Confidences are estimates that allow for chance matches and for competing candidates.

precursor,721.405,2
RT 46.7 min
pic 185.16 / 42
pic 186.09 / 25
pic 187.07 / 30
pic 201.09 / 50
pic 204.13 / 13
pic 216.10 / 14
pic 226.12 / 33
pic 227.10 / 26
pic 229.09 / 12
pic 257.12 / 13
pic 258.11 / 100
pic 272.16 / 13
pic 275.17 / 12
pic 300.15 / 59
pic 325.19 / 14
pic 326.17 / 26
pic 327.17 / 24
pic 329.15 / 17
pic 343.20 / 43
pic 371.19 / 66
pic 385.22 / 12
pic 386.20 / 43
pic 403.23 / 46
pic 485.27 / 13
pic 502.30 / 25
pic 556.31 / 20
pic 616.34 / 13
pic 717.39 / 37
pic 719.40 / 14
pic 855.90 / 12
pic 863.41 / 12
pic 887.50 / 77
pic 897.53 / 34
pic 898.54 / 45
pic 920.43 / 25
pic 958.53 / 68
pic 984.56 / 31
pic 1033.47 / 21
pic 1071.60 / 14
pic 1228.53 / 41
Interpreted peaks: 187.07 = internal GE | 201.09 = internal EA | 204.13 = y2 | 216.10 = internal TN | 257.12 = internal QAG | 258.11 = internal GEA | 272.16 = a3 | 275.17 = y3 | 300.15 = b3 | 343.20 = a4 | 371.19 = b4 | 385.22 = y4-H2O | 386.20 = y4-NH3 | 403.23 = y4 | 485.27 = y5-NH3 | 502.30 = y5 | 616.34 = y6 | 717.39 = y7 | 887.50 = y9 | 958.53 = y10 | 1071.60 = y11
Peptide candidates:
- LGEAIAGLTNVQAGK (confident, 99%)
Calculated monoisotopic mass: 1440.7936 Da; Intensity explained: 62%; Cleavages seen: 10 of 14; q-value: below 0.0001; Protein: C2 domain-containing protein (LMXM_36_4330, E9ATL7); Stretches of unproven order: L1-E3, G7-L8, G14-K15

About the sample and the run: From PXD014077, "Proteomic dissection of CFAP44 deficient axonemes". In terms of species, the sample is from Leishmania mexicana MHOM/GT/2001/U1103. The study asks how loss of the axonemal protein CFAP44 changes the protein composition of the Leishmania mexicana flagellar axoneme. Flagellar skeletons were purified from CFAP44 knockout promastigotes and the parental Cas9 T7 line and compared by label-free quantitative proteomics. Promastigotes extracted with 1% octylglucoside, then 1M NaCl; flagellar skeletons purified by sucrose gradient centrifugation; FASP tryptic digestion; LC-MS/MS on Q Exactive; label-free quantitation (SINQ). Recorded for this sample: strain: MHOM/GT/2001/U1103 Cas9 T7; material: flagellar skeletons (axonemes) of promastigotes; genotype: parental (Cas9 T7); extract: detergent- and salt-insoluble flagellar skeleton fraction. Enzyme: trypsin. Instrument: Q Exactive (fragmentation by HCD).